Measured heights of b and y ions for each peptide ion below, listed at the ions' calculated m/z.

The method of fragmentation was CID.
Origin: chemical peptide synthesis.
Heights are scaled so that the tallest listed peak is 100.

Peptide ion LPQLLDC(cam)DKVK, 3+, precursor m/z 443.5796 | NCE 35
147.113/2 y1; 187.642/1 y3++; 211.144/4 b2; 245.155/1 y4++; 246.181/1 y2; 325.171/9 y5++; 339.203/4 b3; 374.276/4 y3; 382.684/7 y6++; 439.226/1 y7++;
452.287/7 b4; 489.303/2 y4; 495.768/9 y8++; 542.279/1 b9++; 559.797/27 y9++; 565.371/3 b5; 591.813/4 b10++; 608.324/100 y10++; 649.334/3 y5; 680.398/4 b6;
764.361/2 y6; 840.428/1 b7; 877.445/1 y7; 955.455/1 b8; 990.529/1 y8; 1083.550/1 b9

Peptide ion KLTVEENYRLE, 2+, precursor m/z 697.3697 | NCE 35
242.186/11 b2; 261.145/2 y2; 286.176/1 b5++; 343.234/5 b3; 347.680/1 y5++; 412.201/1 y6++; 417.246/12 y3; 442.302/10 b4; 476.722/1 y7++; 489.251/1 b8++;
526.256/1 y8++; 567.301/47 b9++; 571.345/11 b5; 576.780/1 y9++; 580.309/16 y4; 623.843/40 b10++; 633.322/10 y10++; 694.352/1 y5; 700.388/1 b6; 814.430/4 b7;
823.394/48 y6; 952.437/76 y7; 977.494/6 b8; 1051.505/38 y8; 1133.595/3 b9; 1152.553/100 y9; 1246.679/1 b10; 1265.637/42 y10

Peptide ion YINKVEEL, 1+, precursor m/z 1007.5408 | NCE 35
390.187/1 y3; 391.198/9 b3; 489.255/1 y4; 519.293/32 b4; 617.350/10 y5; 618.361/89 b5; 731.393/23 y6; 747.404/61 b6; 844.477/1 y7; 876.446/100 b7

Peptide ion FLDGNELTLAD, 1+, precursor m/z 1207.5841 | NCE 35
419.214/1 y4; 532.298/4 y5; 547.251/5 b5; 661.340/8 y6; 676.294/7 b6; 775.383/8 y7; 789.378/27 b7; 832.405/4 y8; 890.425/31 b8; 947.432/6 y9;
1003.509/91 b9; 1074.547/100 b10

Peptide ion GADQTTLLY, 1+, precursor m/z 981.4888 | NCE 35
295.165/1 y2; 372.151/1 b4; 408.249/1 y3; 473.199/2 b5; 509.297/1 y4; 574.247/4 b6; 610.345/1 y5; 687.331/36 b7; 738.403/6 y6; 800.415/100 b8;
853.430/1 y7; 924.467/1 y8

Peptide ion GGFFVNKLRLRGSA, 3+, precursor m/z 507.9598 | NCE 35
177.087/2 y2; 234.108/1 y3; 252.150/1 y5++; 262.119/10 b3; 330.201/1 y6++; 386.743/7 y7++; 390.210/1 y4; 409.187/4 b4; 432.242/1 b8++; 450.791/5 y8++;
503.294/1 y5; 510.293/1 b9++; 557.346/70 y10++; 566.835/1 b10++; 622.298/13 b6; 630.880/100 y11++; 659.395/4 y6; 673.396/1 b12++; 704.415/28 y12++; 716.912/6 b13++;
732.925/1 y13++; 750.393/1 b7; 772.479/4 y7; 863.477/1 b8; 900.574/1 y8

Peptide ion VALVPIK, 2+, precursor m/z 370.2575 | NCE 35
147.113/1 y1; 171.113/32 b2; 228.663/1 y4++; 260.197/1 y2; 284.197/6 b3; 285.205/2 y5++; 320.723/1 y6++; 357.250/8 y3; 383.265/4 b4; 456.318/11 y4;
480.318/1 b5; 569.402/100 y5; 593.402/1 b6; 640.439/17 y6

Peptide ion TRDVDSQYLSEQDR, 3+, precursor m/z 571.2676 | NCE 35
175.119/2 y1; 187.095/1 b3++; 209.606/1 y3++; 258.156/1 b2; 274.127/1 y4++; 290.146/6 y2; 294.143/1 b5++; 317.643/6 y5++; 337.659/2 b6++; 373.183/1 b3;
374.185/16 y6++; 401.688/9 b7++; 418.204/16 y3; 455.717/11 y7++; 472.251/2 b4; 483.220/34 b8++; 519.746/1 y8++; 539.762/68 b9++; 547.247/25 y4; 563.262/3 y9++;
583.278/7 b10++; 587.278/5 b5; 620.776/1 y10++; 634.279/100 y5; 647.799/14 b11++; 670.310/1 y11++; 674.310/3 b6; 711.828/14 b12++; 727.823/1 y12++; 747.363/29 y6;
769.342/9 b13++; 802.369/16 b7; 910.427/10 y7; 965.432/20 b8; 1038.485/1 y8; 1078.516/4 b9; 1165.548/1 b10; 1294.591/1 b11

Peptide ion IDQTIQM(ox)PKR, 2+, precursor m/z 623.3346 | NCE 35
175.119/1 y1; 229.118/5 b2; 303.214/1 y2; 338.184/1 y5++; 357.177/9 b3; 394.726/2 y6++; 400.267/39 y3; 445.250/6 y7++; 458.225/13 b4; 509.279/100 y8++;
536.279/3 b9++; 547.302/28 y4; 566.793/34 y9++; 571.309/12 b5; 675.361/71 y5; 699.367/5 b6; 788.445/32 y6; 846.403/9 b7; 889.492/31 y7; 943.455/1 b8;
1017.551/5 y8; 1071.550/7 b9; 1132.578/2 y9